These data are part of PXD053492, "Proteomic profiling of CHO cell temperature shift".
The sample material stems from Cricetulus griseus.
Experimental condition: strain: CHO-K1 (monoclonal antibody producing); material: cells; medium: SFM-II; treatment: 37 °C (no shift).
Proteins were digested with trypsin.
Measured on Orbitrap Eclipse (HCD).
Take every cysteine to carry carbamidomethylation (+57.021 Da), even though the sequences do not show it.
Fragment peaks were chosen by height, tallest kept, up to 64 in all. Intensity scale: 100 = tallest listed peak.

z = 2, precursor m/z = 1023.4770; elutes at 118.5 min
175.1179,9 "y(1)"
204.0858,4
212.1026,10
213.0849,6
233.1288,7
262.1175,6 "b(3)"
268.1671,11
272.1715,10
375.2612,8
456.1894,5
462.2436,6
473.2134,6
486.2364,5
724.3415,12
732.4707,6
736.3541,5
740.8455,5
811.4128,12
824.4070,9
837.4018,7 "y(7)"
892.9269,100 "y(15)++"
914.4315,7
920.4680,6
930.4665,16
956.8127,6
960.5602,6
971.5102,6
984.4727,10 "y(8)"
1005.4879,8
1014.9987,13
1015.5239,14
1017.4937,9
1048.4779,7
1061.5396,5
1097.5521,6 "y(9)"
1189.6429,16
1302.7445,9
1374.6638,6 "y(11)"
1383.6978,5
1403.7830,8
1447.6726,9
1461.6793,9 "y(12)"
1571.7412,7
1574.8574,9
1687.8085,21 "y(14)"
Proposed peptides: {"GGFPPESNYLFLGDYVDR": "probable"}
Modified residues: none | Elemental formula: C95H132N22O29 | Monoisotopic mass: 2044.9531 Da | Intensity explained: 37% | Bond coverage: 8 of 17